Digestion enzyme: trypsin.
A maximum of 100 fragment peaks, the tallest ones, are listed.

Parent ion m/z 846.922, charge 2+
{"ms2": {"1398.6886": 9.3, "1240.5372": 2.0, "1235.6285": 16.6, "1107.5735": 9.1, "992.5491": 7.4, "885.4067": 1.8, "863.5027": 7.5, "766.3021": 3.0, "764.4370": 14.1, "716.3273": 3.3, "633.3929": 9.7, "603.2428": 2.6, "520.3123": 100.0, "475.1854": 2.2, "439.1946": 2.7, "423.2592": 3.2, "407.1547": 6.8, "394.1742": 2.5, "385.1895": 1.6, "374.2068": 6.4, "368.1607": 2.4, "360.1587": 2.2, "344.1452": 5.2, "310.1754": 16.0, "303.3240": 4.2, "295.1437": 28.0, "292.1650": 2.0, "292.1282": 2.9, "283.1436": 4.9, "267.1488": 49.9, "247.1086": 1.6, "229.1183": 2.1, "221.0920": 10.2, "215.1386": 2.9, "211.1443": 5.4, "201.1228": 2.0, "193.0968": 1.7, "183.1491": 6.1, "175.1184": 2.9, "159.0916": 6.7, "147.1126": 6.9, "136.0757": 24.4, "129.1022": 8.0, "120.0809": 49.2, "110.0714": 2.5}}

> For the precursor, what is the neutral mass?
The expression (m/z − 1.00728) × 2 evaluates to 1691.829 Da.

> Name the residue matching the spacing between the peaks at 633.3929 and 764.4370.
The residue mass of methionine (M) is 131.0405, which matches the gap of 131.0441.

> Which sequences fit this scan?
- FFYGADEVMIPLYK (prob. 99%)

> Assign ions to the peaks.
147.1126 y1 | 310.1754 y2 | 423.2592 y3 | 520.3123 y4 | 633.3929 y5 | 764.4370 y6 | 863.5027 y7 | 992.5491 y8 | 1107.5735 y9 | 1235.6285 y11 | 1398.6886 y12 | 295.1437 b2 | 129.1022 y1-H2O | 292.1650 y2-H2O | 267.1488 a2 | 183.1491 int IP-CO | 193.0968 int YG-CO | 201.1228 int EV-CO | 211.1443 int IP | 221.0920 int YG | 229.1183 int EV | 292.1282 int YGA | 344.1452 int DEV | 360.1587 int EVM | 368.1607 int FYG | 374.2068 int PLY | 407.1547 int YGAD | 439.1946 int FYGA | 475.1854 int DEVM | 120.0809 imm F | 136.0757 imm Y

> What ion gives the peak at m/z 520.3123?
For m/z 520.3123, the assignment is y4: the last 4 residues (PLYK), charge 1+.

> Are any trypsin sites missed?
No site was missed.